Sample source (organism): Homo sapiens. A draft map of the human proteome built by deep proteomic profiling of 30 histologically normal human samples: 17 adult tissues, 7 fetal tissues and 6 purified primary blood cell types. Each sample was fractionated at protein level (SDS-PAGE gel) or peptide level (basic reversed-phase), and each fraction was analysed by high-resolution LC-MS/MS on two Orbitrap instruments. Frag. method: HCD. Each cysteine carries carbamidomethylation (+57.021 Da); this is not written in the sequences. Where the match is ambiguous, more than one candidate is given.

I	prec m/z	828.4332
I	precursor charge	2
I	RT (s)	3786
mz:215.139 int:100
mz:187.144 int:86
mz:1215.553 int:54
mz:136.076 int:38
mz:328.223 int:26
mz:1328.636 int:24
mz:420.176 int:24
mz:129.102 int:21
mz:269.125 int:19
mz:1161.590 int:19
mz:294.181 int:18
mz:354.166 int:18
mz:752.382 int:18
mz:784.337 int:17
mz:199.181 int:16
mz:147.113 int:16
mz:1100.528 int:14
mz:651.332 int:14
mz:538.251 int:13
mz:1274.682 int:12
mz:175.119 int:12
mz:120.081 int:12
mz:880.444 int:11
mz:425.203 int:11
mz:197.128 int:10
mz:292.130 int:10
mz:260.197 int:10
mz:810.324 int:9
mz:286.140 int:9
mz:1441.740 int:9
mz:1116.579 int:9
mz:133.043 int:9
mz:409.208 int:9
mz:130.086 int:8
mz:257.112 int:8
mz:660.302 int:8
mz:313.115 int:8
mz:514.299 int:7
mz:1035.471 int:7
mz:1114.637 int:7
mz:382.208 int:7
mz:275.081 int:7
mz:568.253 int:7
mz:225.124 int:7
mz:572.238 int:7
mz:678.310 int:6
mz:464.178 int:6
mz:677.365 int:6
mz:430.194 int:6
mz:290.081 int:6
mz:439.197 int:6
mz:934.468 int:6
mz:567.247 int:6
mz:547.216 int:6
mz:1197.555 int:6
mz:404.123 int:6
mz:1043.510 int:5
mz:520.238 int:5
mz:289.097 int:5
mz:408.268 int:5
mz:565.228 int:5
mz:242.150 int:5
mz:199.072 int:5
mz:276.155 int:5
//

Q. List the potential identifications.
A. TLLLN[Deamidated]GYQTLEDFK
Reliability: very strong, 99%

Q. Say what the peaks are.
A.
215.139,b2+
187.144,a2+
1215.553,y10+
136.076,imm. Y
328.223,b3+
1328.636,y11+
129.102,y1-H2O+
294.181,y2+
752.382,y6+
147.113,y1+
1100.528,y9+
651.332,y5+
538.251,y4+
120.081,imm. F
880.444,y7+
197.128,b2-H2O+
292.130,int. YQ
286.140,int. LN[Deamidated]G
409.208,y3+
130.086,y1-NH3+
464.178,int. N[Deamidated]GYQ
1043.510,y8+
520.238,y4-H2O+

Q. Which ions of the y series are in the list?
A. y1, y2, y3, y4, y5, y6, y7, y8, y9, y10 and y11.